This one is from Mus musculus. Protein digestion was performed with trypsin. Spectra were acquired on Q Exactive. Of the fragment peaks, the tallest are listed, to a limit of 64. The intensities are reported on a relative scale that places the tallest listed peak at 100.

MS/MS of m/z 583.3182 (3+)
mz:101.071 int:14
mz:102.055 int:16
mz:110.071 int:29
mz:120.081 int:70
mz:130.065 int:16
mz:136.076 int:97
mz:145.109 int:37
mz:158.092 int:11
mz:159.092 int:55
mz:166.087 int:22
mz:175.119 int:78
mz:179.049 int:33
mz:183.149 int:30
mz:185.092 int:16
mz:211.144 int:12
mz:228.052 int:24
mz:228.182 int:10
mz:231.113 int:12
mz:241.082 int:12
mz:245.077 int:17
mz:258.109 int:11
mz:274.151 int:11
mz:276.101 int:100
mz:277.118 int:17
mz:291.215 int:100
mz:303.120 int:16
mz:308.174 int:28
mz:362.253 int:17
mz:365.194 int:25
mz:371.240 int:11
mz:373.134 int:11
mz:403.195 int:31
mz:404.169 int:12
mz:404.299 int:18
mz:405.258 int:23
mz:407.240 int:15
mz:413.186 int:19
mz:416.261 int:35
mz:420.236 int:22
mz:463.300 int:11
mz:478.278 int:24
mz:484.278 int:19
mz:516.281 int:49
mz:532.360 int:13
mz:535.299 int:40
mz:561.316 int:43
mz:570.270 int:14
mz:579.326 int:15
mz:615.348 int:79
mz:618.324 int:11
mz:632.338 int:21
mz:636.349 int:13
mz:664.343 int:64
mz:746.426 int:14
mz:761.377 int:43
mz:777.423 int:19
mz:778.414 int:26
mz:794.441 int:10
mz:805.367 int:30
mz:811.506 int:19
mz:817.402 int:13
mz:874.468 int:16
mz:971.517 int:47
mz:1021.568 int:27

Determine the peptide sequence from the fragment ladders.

At charge 3+, a precursor m/z of 583.3182 gives a neutral mass of 1746.933 Da.

The y series goes from the C-terminus, and its starting value is water plus a proton (19.018):
y1 175.119: +156.101 = R
y ion 416.261: +241.142 = a gap that could be L/I + Q
y ion 632.338: +216.077 = a gap that could be D + T, or E + S
y ion 761.377: +129.039 = E
y ion 971.517: +210.140 = a gap that could be L/I + P
MH+ exceeds the last y ion by 776.42, corresponding to a gap (residues unknown)

From the N-terminus, the b series, with one proton (1.007) as its origin:
b1 308.174: +307.167 = Y with the terminal +144.10
b2 407.240: +99.066 = V
b3 535.299: +128.059 = Q
b4 664.343: +129.044 = E
b5 777.423: +113.080 = L/I
b6 874.468: +97.045 = P

From b 874.468, y 761.377 and the neutral mass: 113.10 = L/I

Together the steps give (itraq4)-YVQELPLE[gap 216.077][gap 241.142]R, with each open stretch written as its mass. Any L could be I.

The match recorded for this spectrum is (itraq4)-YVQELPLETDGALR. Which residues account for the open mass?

216.077 = TD (calculated 216.075)
241.142 = GAL (calculated 241.143)
Whole peptide: calculated 1746.927 Da, measured 1746.933.

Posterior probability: 0.99
Annotation:
| m/z | ion |
|---|---|
| 101.07 | Q immonium |
| 102.06 | E immonium |
| 136.08 | Y immonium |
| 145.11 | intact tag |
| 158.09 | y1-NH3 |
| 175.12 | y1 |
| 308.17 | b1 |
| 407.24 | b2 |
| 416.26 | y4 |
| 535.30 | b3 |
| 632.34 | y6 |
| 636.35 | a4 |
| 664.34 | b4 |
| 761.38 | y7 |
| 777.42 | b5 |
| 874.47 | b6 |
| 971.52 | y9 |